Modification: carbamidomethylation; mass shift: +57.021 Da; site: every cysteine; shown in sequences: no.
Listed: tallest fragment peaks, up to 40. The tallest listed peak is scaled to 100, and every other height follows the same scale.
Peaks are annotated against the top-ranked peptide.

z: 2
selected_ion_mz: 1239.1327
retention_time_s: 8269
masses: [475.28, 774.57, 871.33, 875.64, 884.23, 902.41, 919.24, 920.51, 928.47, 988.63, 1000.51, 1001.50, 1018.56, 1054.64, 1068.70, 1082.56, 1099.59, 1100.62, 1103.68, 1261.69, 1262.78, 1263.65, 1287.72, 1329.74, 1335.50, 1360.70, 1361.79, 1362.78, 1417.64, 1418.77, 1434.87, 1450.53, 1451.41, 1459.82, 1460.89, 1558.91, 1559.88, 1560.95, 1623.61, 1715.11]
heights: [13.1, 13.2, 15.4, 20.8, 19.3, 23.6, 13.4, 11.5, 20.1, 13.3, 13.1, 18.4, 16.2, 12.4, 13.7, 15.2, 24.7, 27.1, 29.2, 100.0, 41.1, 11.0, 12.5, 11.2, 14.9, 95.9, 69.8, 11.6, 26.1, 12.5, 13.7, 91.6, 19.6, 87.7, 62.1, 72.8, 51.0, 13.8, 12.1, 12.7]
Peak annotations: 475.28 y(4)+; 774.57 y(7)+; 875.64 y(8)+; 902.41 b(9)-NH3+; 988.63 y(9)+; 1000.51 b(10)-H2O+; 1001.50 b(10)-NH3+; 1018.56 b(10)+; 1099.59 b(11)-H2O+; 1100.62 b(11)-NH3+; 1103.68 y(10)+; 1261.69 y(12)+; 1262.78 y(12)+ M+1; 1287.72 b(13)+; 1360.70 y(13)+; 1361.79 y(13)+ M+1; 1459.82 y(14)+; 1460.89 y(14)+ M+1; 1558.91 y(15)+; 1559.88 y(15)+ M+1; 1715.11 y(17)+
Putative peptide: SNEGVM[Oxidation]EGVVVVASDITSLVEAQK
P(correct): 90%
Mods: oxidation on M6
Formula: C104H177N27O40S
Theoretical neutral mass: 2476.2367 Da
Mass error: +5.7 ppm
Explained intensity: 70%
Protein: histidine kinase (cheA, Q6MKI4)
Residues: 264-287
Taxon: Bdellovibrio bacteriovorus
Precursor neutral mass: 2476.251 Da
Residues the ladder does not order: S1-E7, G8-V9, S18-V20, E21-K24

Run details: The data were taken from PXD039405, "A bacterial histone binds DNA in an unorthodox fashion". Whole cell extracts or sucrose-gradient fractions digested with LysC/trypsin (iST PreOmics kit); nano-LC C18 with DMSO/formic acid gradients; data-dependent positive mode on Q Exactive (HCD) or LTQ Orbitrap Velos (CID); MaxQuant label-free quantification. Conditions of this sample: organism: Bdellovibrio bacteriovorus; material: cells; extract: sucrose gradient top fraction (soluble cytosolic proteins); method: LTQ Orbitrap Velos, CID, 120 min stepped gradient. The proteins were cleaved with trypsin. The fragmentation method was CID. Fragment tolerance: 0.5 m/z.